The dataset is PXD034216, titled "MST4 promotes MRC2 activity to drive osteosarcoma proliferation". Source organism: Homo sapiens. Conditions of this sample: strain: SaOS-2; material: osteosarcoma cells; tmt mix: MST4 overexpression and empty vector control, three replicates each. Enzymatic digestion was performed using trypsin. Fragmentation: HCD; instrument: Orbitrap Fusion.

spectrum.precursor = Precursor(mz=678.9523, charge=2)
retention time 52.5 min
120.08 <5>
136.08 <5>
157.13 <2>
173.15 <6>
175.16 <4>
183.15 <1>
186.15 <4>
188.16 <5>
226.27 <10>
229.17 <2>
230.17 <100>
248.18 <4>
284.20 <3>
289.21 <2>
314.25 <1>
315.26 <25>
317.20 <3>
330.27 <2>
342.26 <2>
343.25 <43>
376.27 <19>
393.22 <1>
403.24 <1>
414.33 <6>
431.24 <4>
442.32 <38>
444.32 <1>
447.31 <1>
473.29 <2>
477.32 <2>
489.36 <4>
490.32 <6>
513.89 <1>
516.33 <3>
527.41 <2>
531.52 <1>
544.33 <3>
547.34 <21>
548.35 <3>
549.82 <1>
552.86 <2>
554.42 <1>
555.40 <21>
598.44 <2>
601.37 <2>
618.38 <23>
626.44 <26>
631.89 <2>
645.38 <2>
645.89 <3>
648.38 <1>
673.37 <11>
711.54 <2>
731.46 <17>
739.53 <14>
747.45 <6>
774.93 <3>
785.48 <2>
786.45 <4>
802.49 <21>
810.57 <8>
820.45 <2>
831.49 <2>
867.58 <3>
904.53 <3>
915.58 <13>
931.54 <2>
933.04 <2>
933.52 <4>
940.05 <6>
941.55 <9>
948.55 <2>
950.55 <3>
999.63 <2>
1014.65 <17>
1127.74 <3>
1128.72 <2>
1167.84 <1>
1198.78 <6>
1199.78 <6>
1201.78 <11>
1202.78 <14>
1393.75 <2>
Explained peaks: whole tag = 230.17, internal VIA = 284.20, a1 = 315.26, b1 = 343.25, y1 = 376.27, a2 = 414.33, b2 = 442.32, y2-NH3 = 473.29, y2 = 490.32, a3 = 527.41, y3 = 547.34, b3 = 555.40, y4 = 618.38, b4 = 626.44, y5 = 731.46, b5 = 739.53, y6-NH3 = 785.48, y6 = 802.49, b6 = 810.57, b7 = 867.58, y7 = 915.58, y8 = 1014.65
Candidate: [TMT6plex]-IVIALAGNK[TMT6plex]
How sure: 99%
Molecular formula: C57[13C]8H115N13[15N]2O15; Calculated mass: 1355.8906 Da; Error: -0.4 ppm; Share of listed intensity explained: 67%; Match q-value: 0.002; Precursor neutral mass: 1355.890 Da; Specificity: one end was not made by the enzyme; Order taken from the database: none